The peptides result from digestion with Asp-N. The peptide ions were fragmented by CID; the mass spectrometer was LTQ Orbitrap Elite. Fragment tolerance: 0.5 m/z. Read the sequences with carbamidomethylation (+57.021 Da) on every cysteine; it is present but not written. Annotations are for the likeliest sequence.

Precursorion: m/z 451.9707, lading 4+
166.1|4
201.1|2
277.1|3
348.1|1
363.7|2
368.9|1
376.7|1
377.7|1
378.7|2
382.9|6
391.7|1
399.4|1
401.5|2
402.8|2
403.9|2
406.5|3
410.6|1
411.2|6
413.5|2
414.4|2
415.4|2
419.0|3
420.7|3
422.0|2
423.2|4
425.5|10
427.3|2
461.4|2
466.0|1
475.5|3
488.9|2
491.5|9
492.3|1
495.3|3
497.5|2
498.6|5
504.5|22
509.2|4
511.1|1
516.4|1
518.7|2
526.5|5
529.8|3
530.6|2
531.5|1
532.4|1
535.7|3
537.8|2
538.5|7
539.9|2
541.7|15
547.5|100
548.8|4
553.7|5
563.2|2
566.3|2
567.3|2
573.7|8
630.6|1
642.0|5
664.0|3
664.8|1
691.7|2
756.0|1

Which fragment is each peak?
- y1 +F, 166.1
- b9++, 529.8
- b10++ +S, 573.7
- b11++ +H, 642.0
- b13+++ +VE, 504.5
- b14+++ +E, 547.5
- y2-H2O, 277.1
- b4-H2O, 411.2
- b14-H2O+++ or b14-NH3+++, 541.7

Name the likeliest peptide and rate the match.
{"DAKNHEILHSHVEEF": "secure"}

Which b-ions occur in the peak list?
b9, b10, b11, b13 and b14.

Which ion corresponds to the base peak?
You are looking at b14+++ at m/z 547.5, which corresponds to the first 14 residues (DAKNHEILHSHVEE), charge 3+.